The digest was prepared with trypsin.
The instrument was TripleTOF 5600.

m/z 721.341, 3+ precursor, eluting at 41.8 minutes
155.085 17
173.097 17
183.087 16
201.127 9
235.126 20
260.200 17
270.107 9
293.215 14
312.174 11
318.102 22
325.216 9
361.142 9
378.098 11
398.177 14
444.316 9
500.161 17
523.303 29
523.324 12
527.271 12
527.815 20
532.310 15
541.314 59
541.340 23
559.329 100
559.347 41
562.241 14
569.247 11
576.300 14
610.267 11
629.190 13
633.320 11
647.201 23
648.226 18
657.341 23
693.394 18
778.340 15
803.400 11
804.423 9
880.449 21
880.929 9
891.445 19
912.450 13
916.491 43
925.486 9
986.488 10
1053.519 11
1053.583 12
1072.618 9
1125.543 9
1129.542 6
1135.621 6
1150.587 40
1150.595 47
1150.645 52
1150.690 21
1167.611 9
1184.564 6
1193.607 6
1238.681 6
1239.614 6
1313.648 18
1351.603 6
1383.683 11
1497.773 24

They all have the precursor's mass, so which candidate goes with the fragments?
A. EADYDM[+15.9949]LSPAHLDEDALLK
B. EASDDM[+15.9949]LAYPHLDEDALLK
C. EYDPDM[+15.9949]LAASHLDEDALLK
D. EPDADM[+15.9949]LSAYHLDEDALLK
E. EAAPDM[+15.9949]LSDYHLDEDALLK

B, EASDDM[+15.9949]LAYPHLDEDALLK. Totals of matched b and y ions: 7 for A, 12 for B, 7 for C, 7 for D and 7 for E.

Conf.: confident
Peak assignments: 173.10 a2, 260.20 y2, 270.11 b3-H2O, 378.10 DDM[+15.9949] internal, 398.18 YPH internal, 444.32 y4, 500.16 b5-H2O, 527.27 y9++, 541.34 y5-H2O, 559.35 y5, 647.20 b6-H2O, 657.34 y11++, 803.40 y7, 880.45 y15++, 916.49 y8, 1053.58 y9, 1150.60 y10, 1313.65 y11, 1497.77 y13